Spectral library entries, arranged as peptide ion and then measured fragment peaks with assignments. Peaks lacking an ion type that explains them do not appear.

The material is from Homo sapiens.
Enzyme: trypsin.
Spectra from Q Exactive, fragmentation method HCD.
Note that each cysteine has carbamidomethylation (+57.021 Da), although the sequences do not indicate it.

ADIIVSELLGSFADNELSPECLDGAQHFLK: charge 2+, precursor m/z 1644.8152
227.10 18 int. PE
300.16 45 b3
385.25 6 a4
407.27 6 y3
413.24 36 b4
512.31 27 b5
544.33 11 y4
672.39 10 y5
710.37 50 b7-H2O
728.38 39 b7
800.44 100 y7
823.46 22 b8-H2O
841.47 54 b8
915.48 12 y8
954.55 20 b9
1011.57 8 b10
1188.59 10 y10
1414.68 79 y12
1501.72 46 y13
1614.78 21 y14
1787.89 9 b17
1857.88 35 y16
1972.92 19 y17
2191.02 21 y19
2278.03 10 y20
2335.05 39 y21
Confidence: 0.99

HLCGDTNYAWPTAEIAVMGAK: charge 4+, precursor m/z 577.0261
159.09 100 immonium W
171.11 22 int. AV
181.10 24 int. PT-H2O
185.13 7 int. IA
189.09 9 int. DT-CO
199.11 19 int. PT
201.09 10 int. AE
201.12 13 y2-NH3
215.14 9 int. EI-CO
217.08 16 int. DT
218.15 12 y2
223.16 16 a2
230.13 8 int. AW-CO
243.13 10 int. EI
251.15 32 b2
252.13 21 int. PTA-H2O
258.12 12 int. AW
270.14 12 int. PTA
275.17 36 y3
342.64 8 b6²⁺
399.19 34 int. PTAE
406.21 68 y4
411.18 8 b3
468.21 7 b4
481.19 15 b8²⁺
505.28 45 y5
544.30 19 y11²⁺
583.23 34 b5
666.27 9 b6-H2O
684.28 10 b6
689.40 39 y7
780.31 14 b7-H2O
798.32 67 b7
818.45 22 y8
889.48 26 y9
961.38 12 b8
990.53 20 y10
1015.40 18 b9-NH3
1032.43 35 b9
1069.57 8 y11-H2O
1087.58 27 y11
1218.50 25 b10
Confidence: 0.99

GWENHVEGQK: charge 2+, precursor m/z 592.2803
84.05 26 immonium E-H2O
84.08 94 immonium K-NH3
87.06 5 immonium N
101.07 8 immonium Q
102.06 19 immonium E
110.07 42 immonium H
129.10 100 y1-H2O
130.09 46 y1-NH3
147.11 60 y1
159.09 9 immonium W
216.11 80 a2
244.11 74 b2
257.16 6 y2-H2O
258.14 7 y2-NH3
332.19 31 y3
461.23 20 y4
462.22 17 y8-NH3²⁺
470.73 17 y8²⁺
560.31 16 y5
583.77 24 precursor-NH3²⁺
624.26 6 b5
697.36 17 y6
811.40 16 y7
940.44 20 y8
Confidence: 0.99